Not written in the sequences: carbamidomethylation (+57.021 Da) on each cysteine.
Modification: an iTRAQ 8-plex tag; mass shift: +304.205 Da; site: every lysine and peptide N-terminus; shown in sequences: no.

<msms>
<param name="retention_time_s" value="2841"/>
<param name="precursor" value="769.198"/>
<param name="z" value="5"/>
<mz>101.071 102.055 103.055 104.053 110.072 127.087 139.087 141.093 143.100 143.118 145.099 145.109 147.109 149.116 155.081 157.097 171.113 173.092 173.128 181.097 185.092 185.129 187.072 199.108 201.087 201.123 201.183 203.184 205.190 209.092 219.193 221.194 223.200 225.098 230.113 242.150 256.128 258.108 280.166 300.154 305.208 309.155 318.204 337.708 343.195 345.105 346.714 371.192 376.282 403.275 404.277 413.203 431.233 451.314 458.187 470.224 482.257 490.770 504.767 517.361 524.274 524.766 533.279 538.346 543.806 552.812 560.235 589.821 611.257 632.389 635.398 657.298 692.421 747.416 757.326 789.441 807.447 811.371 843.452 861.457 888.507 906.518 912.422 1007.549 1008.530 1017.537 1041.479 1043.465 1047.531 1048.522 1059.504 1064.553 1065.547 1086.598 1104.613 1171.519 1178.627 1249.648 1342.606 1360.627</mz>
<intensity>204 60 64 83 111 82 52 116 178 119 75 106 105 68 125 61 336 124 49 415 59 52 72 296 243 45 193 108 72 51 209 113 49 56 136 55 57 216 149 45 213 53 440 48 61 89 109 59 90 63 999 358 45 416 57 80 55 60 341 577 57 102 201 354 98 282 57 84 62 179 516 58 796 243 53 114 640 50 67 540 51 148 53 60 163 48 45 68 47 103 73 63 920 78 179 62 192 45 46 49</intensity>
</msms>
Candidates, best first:
* VIN(+0.98)DNFGLAEGLMTTVHSMTATQPTVDGPSK isolated at M+1 (90%)
Molecular formula: C152[13C]14H270N42[15N]2O55S2; Protein's organism: Microcystis aeruginosa; Neutral mass: 3840.954 Da (M+1 peak); Order not fixed by the main ion series: A9-Q23, P24-T25
Ions assigned:
m/z 451.314: y1
m/z 538.346: y2
m/z 635.398: y3
m/z 318.204: y3^2
m/z 692.421: y4
m/z 346.714: y4^2
m/z 807.447: y5
m/z 906.518: y6
m/z 1104.613: y8
m/z 552.812: y8^2
m/z 404.277: b1
m/z 517.361: b2
m/z 632.389: b3
m/z 747.416: b4
m/z 861.457: b5
m/z 1008.530: b6
m/z 1065.547: b7
m/z 1178.627: b8
m/z 337.708: y4-H2O^2
m/z 789.441: y5-H2O
m/z 888.507: y6-H2O
m/z 1086.598: y8-H2O
m/z 543.806: y8-H2O^2
m/z 843.452: b5-H2O
m/z 1047.531: b7-H2O
m/z 1048.522: b7-NH3
m/z 376.282: a1
m/z 127.087: internal GP-CO
m/z 143.118: internal GL-CO
m/z 155.081: internal GP
m/z 157.097: internal PS-CO
m/z 171.113: internal GL
m/z 173.092: internal TA
m/z 173.128: internal TV-CO
m/z 181.097: internal PT-H2O
m/z 185.092: internal PS
m/z 185.129: internal LA
m/z 187.072: internal EG
m/z 199.108: internal PT
m/z 201.087: internal AE
m/z 201.123: internal TV
m/z 225.098: internal HS
m/z 230.113: internal TQ
m/z 242.150: internal GLA
m/z 258.108: internal AEG
m/z 300.154: internal EGL
m/z 345.105: internal N(+0.98)DN
m/z 371.192: internal GLAE
m/z 413.203: internal PTVD
m/z 458.187: internal IN(+0.98)DN
m/z 470.224: internal PTVDG
m/z 101.071: imm. Q
m/z 102.055: imm. E
m/z 104.053: imm. M
m/z 110.072: imm. H
m/z 305.208: whole tag

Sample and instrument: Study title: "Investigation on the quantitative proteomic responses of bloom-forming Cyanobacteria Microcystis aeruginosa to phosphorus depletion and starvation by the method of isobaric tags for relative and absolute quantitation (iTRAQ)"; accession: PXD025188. The biological source of the sample is Microcystis aeruginosa. Sample conditions: strain: FACHB-905; material: cells; medium: BG-11 with varied phosphorus; time: 7 days; mixed conditions: phosphorus 5.4 mg/L (2 replicates), 0.054 mg/L (3 replicates), 0 mg/L (3 replicates); fraction: SCX fraction 6. Protein cleavage by trypsin. Measured on Q Exactive HF (HCD).